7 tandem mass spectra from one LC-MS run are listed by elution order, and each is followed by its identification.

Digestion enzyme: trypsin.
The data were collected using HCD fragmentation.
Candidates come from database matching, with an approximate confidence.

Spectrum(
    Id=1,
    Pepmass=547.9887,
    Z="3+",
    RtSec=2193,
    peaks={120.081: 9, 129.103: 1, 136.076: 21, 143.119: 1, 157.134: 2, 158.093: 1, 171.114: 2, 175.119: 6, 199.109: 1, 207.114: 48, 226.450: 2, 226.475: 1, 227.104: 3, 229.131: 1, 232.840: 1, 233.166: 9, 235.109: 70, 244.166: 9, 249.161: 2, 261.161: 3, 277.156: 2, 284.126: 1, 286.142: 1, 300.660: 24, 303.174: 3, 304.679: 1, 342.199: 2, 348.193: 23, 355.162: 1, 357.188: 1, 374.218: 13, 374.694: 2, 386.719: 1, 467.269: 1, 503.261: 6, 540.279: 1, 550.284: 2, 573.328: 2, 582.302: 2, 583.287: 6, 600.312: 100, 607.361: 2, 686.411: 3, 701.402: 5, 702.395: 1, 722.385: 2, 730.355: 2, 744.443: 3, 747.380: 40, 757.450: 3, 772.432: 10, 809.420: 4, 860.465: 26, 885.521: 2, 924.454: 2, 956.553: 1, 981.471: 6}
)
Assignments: {"244.166": "y2 +PK", "573.328": "y5 +TEV", "686.411": "y6 +L", "757.450": "y7 +A", "701.402": "b7", "772.432": "b8 +A", "386.719": "b8(2+)", "885.521": "b9 +L", "956.553": "b10 +A", "129.103": "y1-H2O", "342.199": "b7-H2O(2+)", "744.443": "a8"}
Rank 1: RIVSSTGALALTEVPK
Confidence in the match: 90%
Elemental formula: C72H128N20O23
Likely co-fragmented peptide: AYLFPEGAAR, charge 2, m/z 547.78; its peaks: y1 175.119, b2 235.109, b3 348.193, y4 374.218, y5 503.261, y6 600.312, y7 747.380, y8 860.465

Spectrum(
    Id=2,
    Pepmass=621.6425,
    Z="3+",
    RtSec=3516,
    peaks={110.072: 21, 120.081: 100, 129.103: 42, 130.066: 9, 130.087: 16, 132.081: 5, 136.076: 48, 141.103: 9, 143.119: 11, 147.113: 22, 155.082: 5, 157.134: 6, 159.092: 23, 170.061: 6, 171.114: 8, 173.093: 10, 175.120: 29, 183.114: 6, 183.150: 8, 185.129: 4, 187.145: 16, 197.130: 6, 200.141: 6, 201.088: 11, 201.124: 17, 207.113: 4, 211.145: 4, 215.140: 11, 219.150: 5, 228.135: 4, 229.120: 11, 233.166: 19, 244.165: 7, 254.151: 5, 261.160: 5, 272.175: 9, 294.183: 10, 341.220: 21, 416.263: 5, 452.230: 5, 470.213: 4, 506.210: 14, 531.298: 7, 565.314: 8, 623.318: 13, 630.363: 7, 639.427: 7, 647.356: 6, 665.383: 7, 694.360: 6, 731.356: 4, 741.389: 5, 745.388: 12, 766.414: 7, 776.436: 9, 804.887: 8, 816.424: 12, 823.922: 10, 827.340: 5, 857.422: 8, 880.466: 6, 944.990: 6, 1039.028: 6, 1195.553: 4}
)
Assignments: {"175.120": "y1 +R", "416.263": "y3 +QL", "531.298": "y4 +D", "630.363": "y5 +V", "745.388": "y6 +D", "816.424": "y7 +A", "219.150": "a2", "120.081": "imm. F"}
Rank 1: FVNLTEDEVADVDQLR
Confidence in the match: 90%
Elemental formula: C80H127N21O30

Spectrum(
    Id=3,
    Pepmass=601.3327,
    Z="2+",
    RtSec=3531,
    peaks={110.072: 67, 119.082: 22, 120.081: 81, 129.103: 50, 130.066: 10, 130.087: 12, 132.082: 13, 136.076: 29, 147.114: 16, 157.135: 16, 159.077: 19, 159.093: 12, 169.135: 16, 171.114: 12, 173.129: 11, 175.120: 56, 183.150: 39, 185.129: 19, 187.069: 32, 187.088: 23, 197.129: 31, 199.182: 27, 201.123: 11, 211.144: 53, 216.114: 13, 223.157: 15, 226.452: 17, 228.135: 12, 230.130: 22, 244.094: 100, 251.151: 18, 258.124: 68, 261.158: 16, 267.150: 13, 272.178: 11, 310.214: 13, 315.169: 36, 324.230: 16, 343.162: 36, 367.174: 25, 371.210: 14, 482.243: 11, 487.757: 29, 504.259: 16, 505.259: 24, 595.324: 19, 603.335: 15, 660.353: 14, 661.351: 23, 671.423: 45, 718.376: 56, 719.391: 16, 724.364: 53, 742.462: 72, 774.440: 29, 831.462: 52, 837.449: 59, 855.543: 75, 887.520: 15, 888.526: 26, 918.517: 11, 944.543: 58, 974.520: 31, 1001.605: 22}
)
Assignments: {"175.120": "y1 +R", "718.376": "y6", "831.462": "y7 +I", "944.543": "y8 +L", "258.124": "b2 +AW", "371.210": "b3 +L", "230.130": "a2", "159.093": "imm. W"}
Rank 1: AWLISEDLVR
Confidence in the match: 90%
Elemental formula: C55H88N14O16

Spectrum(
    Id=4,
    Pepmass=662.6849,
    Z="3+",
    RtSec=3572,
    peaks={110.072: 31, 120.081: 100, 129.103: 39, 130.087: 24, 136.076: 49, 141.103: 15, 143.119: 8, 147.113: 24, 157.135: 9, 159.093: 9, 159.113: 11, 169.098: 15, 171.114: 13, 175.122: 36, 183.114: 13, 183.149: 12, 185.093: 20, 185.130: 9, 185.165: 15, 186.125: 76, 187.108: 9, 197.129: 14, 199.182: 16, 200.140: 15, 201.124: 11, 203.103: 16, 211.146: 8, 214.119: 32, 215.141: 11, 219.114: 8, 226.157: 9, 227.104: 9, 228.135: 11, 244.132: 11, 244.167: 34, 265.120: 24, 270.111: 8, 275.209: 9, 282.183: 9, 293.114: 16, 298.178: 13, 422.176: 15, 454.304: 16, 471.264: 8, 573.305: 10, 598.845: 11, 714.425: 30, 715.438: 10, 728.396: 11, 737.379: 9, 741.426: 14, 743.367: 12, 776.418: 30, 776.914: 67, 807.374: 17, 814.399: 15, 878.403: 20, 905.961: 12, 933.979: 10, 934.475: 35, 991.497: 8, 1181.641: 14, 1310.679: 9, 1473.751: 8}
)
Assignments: {"147.113": "y1 +K", "275.209": "y2 +K", "1181.641": "y10", "1310.679": "y11 +E", "1473.751": "y12 +Y", "737.379": "y12(2+)", "214.119": "b2 +NV", "129.103": "y1-H2O", "130.087": "y1-NH3", "187.108": "y3-NH3(2+)", "186.125": "a2", "120.081": "imm. F", "136.076": "imm. Y"}
Rank 1: NVISVYETETFSLIDKK
Confidence in the match: 90%
Elemental formula: C90H144N20O30

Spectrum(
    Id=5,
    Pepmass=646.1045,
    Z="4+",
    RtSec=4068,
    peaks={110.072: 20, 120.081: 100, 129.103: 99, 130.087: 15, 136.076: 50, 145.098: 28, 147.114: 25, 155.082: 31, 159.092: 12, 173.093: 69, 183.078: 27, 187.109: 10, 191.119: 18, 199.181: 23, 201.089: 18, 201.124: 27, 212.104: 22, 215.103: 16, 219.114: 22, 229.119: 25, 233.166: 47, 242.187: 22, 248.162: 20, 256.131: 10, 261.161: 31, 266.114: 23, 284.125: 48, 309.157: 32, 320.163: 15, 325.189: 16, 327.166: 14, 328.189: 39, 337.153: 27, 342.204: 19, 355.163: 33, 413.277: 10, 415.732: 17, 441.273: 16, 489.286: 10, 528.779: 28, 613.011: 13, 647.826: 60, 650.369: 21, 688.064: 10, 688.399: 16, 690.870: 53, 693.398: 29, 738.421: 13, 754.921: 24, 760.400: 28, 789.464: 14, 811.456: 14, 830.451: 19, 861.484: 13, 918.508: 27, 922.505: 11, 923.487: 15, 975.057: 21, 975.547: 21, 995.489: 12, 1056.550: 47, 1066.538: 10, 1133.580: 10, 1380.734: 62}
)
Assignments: {"147.114": "y1 +K", "248.162": "y2 +T", "693.398": "y6", "830.451": "y7 +H", "415.732": "y7(2+)", "1056.550": "y9 +PE", "528.779": "y9(2+)", "1380.734": "y12 +PNL", "690.870": "y12(2+)", "754.921": "y13(2+) +K", "811.456": "y14(2+) +L", "918.508": "y16(2+) +DV", "975.057": "y17(2+) +L", "650.369": "y17(3+)", "688.064": "y18(3+) +L", "201.089": "b2 +EA", "129.103": "y1-H2O", "130.087": "y1-NH3", "183.078": "b2-H2O", "284.125": "b3-H2O", "355.163": "b4-H2O", "173.093": "a2", "187.109": "int DV-CO", "191.119": "int AF-CO", "201.124": "int LD-CO", "212.104": "int PN", "215.103": "int DV", "219.114": "int AF", "229.119": "int LD", "233.166": "int FL-CO", "242.187": "int LK", "261.161": "int FL", "320.163": "int TAF", "325.189": "int PNL", "328.189": "int LDV", "342.204": "int LLD", "441.273": "int LLDV", "110.072": "imm. H", "120.081": "imm. F", "688.399": "y18(3+) 13C"}
Rank 1: EATAFLLDVLKPNLPEHGFLQTK
Confidence in the match: 99%
Elemental formula: C120H189N29O34

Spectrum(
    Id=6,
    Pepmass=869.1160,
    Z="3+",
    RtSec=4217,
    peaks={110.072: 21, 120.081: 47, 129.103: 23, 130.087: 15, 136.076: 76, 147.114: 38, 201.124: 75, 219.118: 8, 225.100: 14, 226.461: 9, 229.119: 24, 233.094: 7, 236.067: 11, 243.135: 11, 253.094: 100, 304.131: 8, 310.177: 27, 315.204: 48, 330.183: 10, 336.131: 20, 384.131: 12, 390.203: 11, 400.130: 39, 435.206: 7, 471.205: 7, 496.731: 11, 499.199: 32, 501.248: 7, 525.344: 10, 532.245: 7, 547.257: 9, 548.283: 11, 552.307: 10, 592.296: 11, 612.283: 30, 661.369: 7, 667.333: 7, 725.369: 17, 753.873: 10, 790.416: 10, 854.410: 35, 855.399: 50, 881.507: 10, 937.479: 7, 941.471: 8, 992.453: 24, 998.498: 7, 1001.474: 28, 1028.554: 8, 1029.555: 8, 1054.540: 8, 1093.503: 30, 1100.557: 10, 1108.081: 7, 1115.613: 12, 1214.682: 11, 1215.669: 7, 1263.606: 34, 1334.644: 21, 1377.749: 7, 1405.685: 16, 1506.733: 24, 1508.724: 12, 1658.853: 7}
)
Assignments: {"147.114": "y1 +K", "315.204": "y3 +PA", "525.344": "y5 +PI", "881.507": "y9", "1115.613": "y11 +SF", "1214.682": "y12 +V", "1377.749": "y13 +Y", "1658.853": "y16 +SGH", "1028.554": "y20(2+)", "229.119": "b2 +DI", "129.103": "y1-H2O", "130.087": "y1-NH3", "532.245": "b5-H2O", "854.410": "b16-NH3(2+)", "201.124": "a2", "110.072": "imm. H", "120.081": "imm. F", "136.076": "imm. Y"}
Rank 1: DIYSALNAVSGHYVSFGPTTPIPAK
Confidence in the match: 90%
Elemental formula: C120H181N29O36

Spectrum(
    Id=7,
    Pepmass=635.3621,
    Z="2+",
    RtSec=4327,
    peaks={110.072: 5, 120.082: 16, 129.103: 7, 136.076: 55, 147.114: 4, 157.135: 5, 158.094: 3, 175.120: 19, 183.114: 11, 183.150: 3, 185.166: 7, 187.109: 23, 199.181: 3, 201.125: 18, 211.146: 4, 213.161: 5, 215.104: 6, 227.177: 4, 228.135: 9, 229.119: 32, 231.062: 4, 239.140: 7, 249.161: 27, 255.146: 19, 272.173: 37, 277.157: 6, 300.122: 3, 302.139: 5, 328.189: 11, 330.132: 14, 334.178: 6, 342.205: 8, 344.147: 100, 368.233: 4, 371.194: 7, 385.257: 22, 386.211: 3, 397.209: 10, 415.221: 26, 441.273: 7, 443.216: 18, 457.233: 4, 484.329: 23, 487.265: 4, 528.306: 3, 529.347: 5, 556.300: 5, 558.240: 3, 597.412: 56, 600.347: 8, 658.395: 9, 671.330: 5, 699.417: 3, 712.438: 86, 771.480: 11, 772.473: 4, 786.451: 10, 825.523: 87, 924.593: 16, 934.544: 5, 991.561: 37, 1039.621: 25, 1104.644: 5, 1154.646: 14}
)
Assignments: {"175.120": "y1 +R", "487.265": "y4 +TPN", "600.347": "y5 +L", "699.417": "y6 +V", "786.451": "y7 +S", "371.194": "b3 +(+42.01)-TLN", "158.094": "y1-NH3", "239.140": "b2-H2O"}
Rank 1: (+42.01)-TLNLSVLTPNR
Confidence in the match: 85%
Other candidates: (+42.01)-TLNLSVLTNPR, 5%
The order of two neighbouring residues is in doubt.
Elemental formula: C55H96N16O18
Likely co-fragmented peptide: LDDVIDLVIPR, charge 2, m/z 634.37; its peaks: b2 229.119, y2 272.173, b3 344.147, y3 385.257, b4 443.216, y4 484.329, b5 556.300, y5 597.412, b6 671.330, y6 712.438, y7 825.523, y8 924.593, y9 1039.621, y10 1154.646